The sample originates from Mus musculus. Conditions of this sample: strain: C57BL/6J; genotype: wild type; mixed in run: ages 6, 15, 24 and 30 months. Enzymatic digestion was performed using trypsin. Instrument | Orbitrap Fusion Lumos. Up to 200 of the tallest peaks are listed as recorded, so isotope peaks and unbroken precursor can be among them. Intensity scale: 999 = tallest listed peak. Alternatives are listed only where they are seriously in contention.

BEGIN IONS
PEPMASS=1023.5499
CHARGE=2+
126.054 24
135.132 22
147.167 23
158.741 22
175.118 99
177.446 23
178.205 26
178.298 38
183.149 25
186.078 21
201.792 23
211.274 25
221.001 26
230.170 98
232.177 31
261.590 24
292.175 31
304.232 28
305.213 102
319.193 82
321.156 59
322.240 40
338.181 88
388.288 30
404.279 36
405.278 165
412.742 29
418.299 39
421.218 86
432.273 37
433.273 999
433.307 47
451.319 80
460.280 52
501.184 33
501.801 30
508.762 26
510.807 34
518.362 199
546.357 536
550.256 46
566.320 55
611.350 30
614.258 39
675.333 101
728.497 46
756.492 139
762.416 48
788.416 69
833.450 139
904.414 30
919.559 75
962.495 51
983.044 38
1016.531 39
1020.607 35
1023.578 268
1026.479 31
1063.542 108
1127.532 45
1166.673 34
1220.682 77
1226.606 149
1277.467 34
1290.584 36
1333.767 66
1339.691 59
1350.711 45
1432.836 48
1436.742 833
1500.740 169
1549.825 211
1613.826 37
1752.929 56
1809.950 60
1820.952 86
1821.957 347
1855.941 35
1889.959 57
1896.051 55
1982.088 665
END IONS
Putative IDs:
1) [+304.2071]-QLPIYTEAIVEM[+15.9949]YR (prob. 0.99)
Elemental formula: C87[13C]7H149N19[15N]2O27S
Theoretical neutral mass: 2045.0828 Da
Mass error: +1.2 ppm
Matched intensity: 61%
Bonds covered: 10 of 13
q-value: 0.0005
Protein: Myosin-14 (Myh14, Q6URW6)
Taxon: Mus musculus
Neutral mass: 2045.085 Da
Residues whose order the peaks leave open: P3-I4, E7-A8, E11-M12
Peaks accounted for: 175.118: y1 | 305.213: whole tag | 321.156: y2-NH3 | 338.181: y2 | 405.278: a1 | 421.218: y3-CH4SO | 433.273: b1 | 518.362: a2 | 546.357: b2 | 614.258: y4 | 675.333: PIYTEA internal | 728.497: a4 | 756.492: b4 | 762.416: y6-CH4SO | 833.450: y7-CH4SO | 919.559: b5 | 962.495: y8-CH4SO | 1020.607: b6 | 1026.479: y8 | 1063.542: y9-CH4SO | 1127.532: y9 | 1220.682: b8 | 1226.606: y10-CH4SO | 1290.584: y10 | 1333.767: b9 | 1339.691: y11-CH4SO | 1432.836: b10 | 1436.742: y12-CH4SO | 1500.740: y12 | 1549.825: y13-CH4SO | 1613.826: y13